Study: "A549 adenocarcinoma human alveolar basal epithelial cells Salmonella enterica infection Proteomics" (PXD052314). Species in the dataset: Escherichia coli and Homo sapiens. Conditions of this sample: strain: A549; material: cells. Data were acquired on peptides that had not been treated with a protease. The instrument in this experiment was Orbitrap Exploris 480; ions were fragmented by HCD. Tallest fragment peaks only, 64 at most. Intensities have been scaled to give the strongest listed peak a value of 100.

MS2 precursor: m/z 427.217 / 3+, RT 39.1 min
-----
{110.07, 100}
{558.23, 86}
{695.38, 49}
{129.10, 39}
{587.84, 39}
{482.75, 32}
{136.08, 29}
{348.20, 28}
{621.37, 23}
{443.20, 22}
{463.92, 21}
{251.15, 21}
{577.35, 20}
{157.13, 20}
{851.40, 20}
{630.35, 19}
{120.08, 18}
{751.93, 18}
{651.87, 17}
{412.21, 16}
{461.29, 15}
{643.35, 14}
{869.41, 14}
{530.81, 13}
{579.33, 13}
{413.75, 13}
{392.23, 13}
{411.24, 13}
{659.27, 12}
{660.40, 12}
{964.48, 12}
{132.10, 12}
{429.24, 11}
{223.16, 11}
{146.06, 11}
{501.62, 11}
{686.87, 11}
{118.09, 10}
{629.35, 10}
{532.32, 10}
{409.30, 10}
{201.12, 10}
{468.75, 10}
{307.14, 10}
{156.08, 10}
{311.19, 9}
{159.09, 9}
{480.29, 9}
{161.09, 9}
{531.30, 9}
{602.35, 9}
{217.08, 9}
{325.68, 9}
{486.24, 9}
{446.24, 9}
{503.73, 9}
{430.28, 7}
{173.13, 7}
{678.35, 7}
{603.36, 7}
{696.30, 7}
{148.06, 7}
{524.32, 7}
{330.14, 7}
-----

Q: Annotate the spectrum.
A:
161.09	y2
411.24	y4
524.32	y5
621.37	y6
311.19	y6^2+
443.20	b4
558.23	b5
659.27	b6
330.14	b6^2+
869.41	b8
503.73	b9^2+
156.08	b3-NH3^2+
851.40	b8-H2O
348.20	internal PLH
110.07	immonium H

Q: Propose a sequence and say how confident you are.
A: NRGDDTPLHLAA (99%)

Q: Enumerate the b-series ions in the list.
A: b4, b5, b6, b8 and b9.

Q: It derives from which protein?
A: Scaffold protein ILK (ILK, Q13418, Homo sapiens), residues 64 to 75.

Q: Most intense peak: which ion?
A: The ion immonium H accounts for m/z 110.07: the immonium ion of histidine.

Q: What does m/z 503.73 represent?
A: The ion b9^2+ gives the peak at m/z 503.73; it corresponds to the first 9 residues (NRGDDTPLH), charge 2+.